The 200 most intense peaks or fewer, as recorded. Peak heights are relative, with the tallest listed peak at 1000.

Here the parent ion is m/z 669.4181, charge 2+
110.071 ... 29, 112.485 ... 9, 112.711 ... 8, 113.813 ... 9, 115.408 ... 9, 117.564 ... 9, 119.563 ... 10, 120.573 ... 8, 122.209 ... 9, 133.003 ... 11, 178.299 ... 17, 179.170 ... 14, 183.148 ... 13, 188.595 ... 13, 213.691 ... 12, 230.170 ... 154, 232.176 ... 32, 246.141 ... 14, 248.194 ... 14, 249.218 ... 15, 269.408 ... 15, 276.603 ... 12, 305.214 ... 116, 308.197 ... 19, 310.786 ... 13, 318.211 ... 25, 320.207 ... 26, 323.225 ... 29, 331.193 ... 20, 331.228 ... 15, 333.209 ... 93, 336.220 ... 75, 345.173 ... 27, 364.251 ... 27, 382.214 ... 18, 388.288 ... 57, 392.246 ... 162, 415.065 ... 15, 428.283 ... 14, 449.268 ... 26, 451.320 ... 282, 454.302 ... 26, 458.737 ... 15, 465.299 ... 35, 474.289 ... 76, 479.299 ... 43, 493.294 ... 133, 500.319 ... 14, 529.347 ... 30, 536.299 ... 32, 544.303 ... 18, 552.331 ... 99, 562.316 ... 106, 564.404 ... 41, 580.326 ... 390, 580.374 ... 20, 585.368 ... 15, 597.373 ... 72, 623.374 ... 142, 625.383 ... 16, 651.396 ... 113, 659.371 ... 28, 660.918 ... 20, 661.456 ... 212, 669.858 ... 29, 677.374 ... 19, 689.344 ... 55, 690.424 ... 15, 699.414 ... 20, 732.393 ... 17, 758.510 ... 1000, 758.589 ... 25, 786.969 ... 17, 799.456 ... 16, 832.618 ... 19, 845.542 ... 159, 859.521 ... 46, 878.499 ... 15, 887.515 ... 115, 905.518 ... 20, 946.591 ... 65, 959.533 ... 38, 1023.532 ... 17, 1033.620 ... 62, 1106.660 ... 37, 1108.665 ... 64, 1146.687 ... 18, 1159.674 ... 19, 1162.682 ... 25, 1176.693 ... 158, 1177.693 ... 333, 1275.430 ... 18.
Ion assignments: 451.320 y1 +K(+304.21), 564.404 y2 +L, 661.456 y3 +P, 758.510 y4 +P, 845.542 y5 +S, 946.591 y6 +T, 392.246 b1 +(+304.21)-S, 493.294 b2 +T, 580.326 b3 +S, 677.374 b4 +P, 887.515 b6 +PL, 562.316 b3-H2O, 659.371 b4-H2O, 364.251 a1, 465.299 a2, 552.331 a3, 859.521 a6, 308.197 internal PPL, 305.214 tag ion
Potential peptides: {"(+304.21)-STSPPLK(+304.21)": "99%"}
Modified residues: a TMTpro tag on the N-terminus and a TMTpro tag on K7
Molecular formula: C48[13C]14H106N10[15N]4O17
Explained intensity: 54%
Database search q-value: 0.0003
Precursor neutral mass: 1336.822 Da
Order not fixed by the main ion series: none

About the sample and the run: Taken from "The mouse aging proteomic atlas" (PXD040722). The sample analysed here came from Mus musculus. The protease used was trypsin. Tandem mass spectra were obtained on Orbitrap Fusion Lumos.